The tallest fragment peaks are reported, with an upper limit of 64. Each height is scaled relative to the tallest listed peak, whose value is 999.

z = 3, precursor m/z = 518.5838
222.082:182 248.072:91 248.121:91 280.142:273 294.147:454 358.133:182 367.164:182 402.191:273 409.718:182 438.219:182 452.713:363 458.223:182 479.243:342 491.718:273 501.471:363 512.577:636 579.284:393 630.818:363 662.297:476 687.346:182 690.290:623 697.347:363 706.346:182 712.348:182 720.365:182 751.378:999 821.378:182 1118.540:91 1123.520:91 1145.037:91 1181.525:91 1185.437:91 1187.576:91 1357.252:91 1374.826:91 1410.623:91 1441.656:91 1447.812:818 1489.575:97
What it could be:
1) AAHSEGHITAGLDM(+15.99)K [secure]
Theoretical neutral mass: 1552.7304 Da; Precursor mass error: -0.5 ppm; Bond coverage: 8 of 14; Precursor neutral mass: 1552.730 Da; Order not fixed by the main ion series: E5-H7, G11-D13, M14-K15
Annotated peaks: 280.142 -> b3, 294.147 -> y2, 402.191 -> b8²⁺, 452.713 -> b9²⁺, 512.577 -> p-H2O³⁺, 579.284 -> y5, 690.290 -> b7, 706.346 -> y13²⁺, 751.378 -> y7, 1187.576 -> y11

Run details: Digestion was done with trypsin. Instrument for these spectra: TripleTOF 5600.